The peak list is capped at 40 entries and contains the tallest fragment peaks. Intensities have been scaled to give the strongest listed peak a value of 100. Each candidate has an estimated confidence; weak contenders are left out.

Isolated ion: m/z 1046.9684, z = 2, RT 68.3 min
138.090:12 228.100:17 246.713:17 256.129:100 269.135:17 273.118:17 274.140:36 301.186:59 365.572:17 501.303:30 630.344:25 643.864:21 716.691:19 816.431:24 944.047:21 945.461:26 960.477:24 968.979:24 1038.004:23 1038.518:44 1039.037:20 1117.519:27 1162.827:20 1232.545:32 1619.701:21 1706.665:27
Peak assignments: b3-H2O at 256.129 | y3 at 301.186 | b3 at 274.140 | y11 at 1232.545 | y5 at 501.303 | y10 at 1117.519 | y8 at 945.461 | y6 at 630.344 | y7 at 816.431 | y15 at 1619.701 | int. SAN at 273.118
Peptide candidates:
#1 SSVISSANDDGDEWETVGPK, strong
Monoisotopic mass: 2091.9233 Da; Mass error: -0.5 ppm; Bonds covered: 9 of 19; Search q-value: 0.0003; Neutral mass: 2091.922 Da

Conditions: Species sampled: Arabidopsis thaliana. Conditions of this sample: genotype: PRR9:PRR9-GFP transgenic; material: seedlings; treatment: blue light 40 µmol m-2 s-1; time: 5 h blue light from ZT0 (ZT5); medium: MS medium with 3% sucrose; extract: GFP-Trap immunoprecipitation of PRR9-GFP, on-bead trypsin digest. The proteins were cleaved with trypsin. Acquired on Orbitrap Fusion Lumos with HCD.